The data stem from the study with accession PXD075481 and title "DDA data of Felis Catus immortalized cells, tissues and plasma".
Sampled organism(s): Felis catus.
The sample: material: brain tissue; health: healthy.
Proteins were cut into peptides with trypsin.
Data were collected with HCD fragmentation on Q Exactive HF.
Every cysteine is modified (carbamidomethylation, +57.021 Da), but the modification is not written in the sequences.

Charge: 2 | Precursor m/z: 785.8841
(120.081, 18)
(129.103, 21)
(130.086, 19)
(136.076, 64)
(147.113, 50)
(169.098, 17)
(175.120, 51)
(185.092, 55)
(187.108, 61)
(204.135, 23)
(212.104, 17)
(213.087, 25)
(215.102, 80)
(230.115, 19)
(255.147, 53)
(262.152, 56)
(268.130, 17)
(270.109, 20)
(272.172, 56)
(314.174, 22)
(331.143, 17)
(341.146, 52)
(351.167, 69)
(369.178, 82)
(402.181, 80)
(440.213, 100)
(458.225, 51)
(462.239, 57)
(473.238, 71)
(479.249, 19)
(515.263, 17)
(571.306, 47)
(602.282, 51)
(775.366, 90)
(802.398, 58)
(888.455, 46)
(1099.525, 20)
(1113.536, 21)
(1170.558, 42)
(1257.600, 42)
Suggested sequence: VDVSGPDVSIEGPDGK
Estimated probability: 99%
Other possibilities: none in contention
Elemental formula: C66H107N17O27; Bond coverage: 9 of 15; Species: Felis catus
Peak assignments: 129.10 = y1-H2O, 130.09 = y1-NH3, 147.11 = y1, 187.11 = a2, 204.14 = y2, 215.10 = b2, 270.11 = internal-GPD, 314.17 = b3, 369.18 = internal-GPDV, 440.21 = b5-H2O, 458.23 = b5, 473.24 = y5, 602.28 = y6, 802.40 = y8, 1113.54 = y11, 1170.56 = y12, 1257.60 = y13